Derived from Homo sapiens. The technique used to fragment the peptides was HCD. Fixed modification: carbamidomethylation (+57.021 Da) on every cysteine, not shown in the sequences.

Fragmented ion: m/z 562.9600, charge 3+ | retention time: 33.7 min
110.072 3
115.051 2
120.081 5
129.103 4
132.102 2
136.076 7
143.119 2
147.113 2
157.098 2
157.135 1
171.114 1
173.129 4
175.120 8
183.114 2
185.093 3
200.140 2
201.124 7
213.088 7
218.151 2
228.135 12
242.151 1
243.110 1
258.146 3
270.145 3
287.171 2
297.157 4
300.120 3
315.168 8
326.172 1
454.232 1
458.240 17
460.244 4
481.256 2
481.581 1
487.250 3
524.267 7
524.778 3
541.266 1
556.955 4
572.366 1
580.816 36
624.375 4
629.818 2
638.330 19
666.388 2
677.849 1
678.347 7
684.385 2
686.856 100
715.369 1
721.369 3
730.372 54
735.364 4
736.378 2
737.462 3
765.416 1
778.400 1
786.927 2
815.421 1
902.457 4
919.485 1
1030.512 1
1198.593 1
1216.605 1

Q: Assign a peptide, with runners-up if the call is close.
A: GGLSPDLQSMEQIRR (0.99)

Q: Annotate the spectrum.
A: 115.051 is b2, 143.119 is internal-GL-CO, 157.098 is internal-SP-CO, 171.114 is internal-GL, 173.129 is internal-LS-CO, 175.120 is y1, 183.114 is internal-LS-H2O, 185.093 is internal-SP, 200.140 is a3, 201.124 is internal-LS, 213.088 is internal-PD, 228.135 is b3, 242.151 is internal-LQ, 258.146 is internal-GLS, 287.171 is a4, 297.157 is b4-H2O, 300.120 is internal-SPD, 315.168 is b4, 326.172 is internal-PDL, 454.232 is internal-PDLQ, 460.244 is y7^2, 487.250 is y12^3, 541.266 is internal-PDLQS, 556.955 is parent-H2O^3, 572.366 is y4, 580.816 is y9^2, 629.818 is y10-NH3^2, 638.330 is y10^2, 677.849 is y11-H2O^2, 678.347 is y11-NH3^2, 684.385 is y5-NH3, 686.856 is y11^2, 721.369 is y12-H2O^2, 730.372 is y12^2, 778.400 is y13-NH3^2, 815.421 is y14^2, 902.457 is y7-NH3, 919.485 is y7, 1030.512 is y8-NH3